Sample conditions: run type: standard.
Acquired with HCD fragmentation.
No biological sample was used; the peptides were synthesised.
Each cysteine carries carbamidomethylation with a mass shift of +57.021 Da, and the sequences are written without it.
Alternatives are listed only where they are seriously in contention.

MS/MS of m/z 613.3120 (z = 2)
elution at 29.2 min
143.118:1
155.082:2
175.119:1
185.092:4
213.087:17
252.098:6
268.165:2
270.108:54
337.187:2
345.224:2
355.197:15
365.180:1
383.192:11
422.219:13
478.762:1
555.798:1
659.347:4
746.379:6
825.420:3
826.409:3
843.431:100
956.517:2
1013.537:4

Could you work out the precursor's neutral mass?
1224.609 Da, which is the difference m/z − 1.00728 multiplied by 2.

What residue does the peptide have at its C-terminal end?
Arginine (R)

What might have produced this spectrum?
DPGLPSGQELGR, probability 0.99

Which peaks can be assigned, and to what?
155.082	PG internal
175.119	y1+
185.092	a2+
213.087	b2+
252.098	b3-H2O+
268.165	PGL internal
270.108	b3+
345.224	y3+
355.197	a4+
365.180	b4-H2O+
383.192	b4+
422.219	y8++
478.762	y9++
555.798	y11++
659.347	y6+
746.379	y7+
825.420	y8-H2O+
826.409	y8-NH3+
843.431	y8+
956.517	y9+
1013.537	y10+

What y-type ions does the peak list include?
y1, y3, y6, y7, y8, y9, y10 and y11.

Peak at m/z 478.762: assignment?
mz=478.762; ion=y9++; description=the last 9 residues (LPSGQELGR), charge 2+

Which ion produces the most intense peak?
Ion y8+ is the peak at m/z 843.431: the last 8 residues (PSGQELGR), charge 1+.

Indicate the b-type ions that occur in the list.
b2, b3 and b4.